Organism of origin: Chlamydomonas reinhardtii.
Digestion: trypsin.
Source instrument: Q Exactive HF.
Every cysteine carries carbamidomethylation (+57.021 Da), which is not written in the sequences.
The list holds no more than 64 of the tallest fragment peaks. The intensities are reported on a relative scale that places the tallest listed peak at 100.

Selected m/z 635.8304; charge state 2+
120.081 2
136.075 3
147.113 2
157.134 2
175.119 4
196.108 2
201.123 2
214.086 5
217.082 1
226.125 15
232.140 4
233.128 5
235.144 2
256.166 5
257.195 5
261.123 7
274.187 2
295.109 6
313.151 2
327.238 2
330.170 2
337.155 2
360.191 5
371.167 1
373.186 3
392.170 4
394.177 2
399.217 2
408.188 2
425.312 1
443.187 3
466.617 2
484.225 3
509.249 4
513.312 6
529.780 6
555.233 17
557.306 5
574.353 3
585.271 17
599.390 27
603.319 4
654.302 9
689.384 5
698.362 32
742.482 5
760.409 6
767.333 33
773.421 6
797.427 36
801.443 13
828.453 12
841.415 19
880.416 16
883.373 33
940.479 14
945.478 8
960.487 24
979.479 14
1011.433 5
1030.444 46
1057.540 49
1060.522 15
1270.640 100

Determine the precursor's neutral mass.
In daltons, 1269.646, from (m/z − 1.00728) × 2.

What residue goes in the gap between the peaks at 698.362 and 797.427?
The gap equals 99.065 and corresponds to valine (V), which has a residue mass of 99.068.

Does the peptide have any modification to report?
Modifications to report: none.

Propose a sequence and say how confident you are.
GGVPYVITHDGR (confident, 99%)

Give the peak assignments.
175.119 y1, 232.140 y2, 484.225 y4, 585.271 y5, 698.362 y6, 797.427 y7, 399.217 y7^2, 960.487 y8, 1057.540 y9, 196.108 b3-H2O, 360.191 internal VPY, 136.075 Imm-Y

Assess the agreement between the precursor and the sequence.
m/z (calc) = 635.8306; error = -0.3 ppm.

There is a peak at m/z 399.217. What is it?
The ion y7^2 gives the peak at m/z 399.217; it corresponds to the last 7 residues (VITHDGR), charge 2+.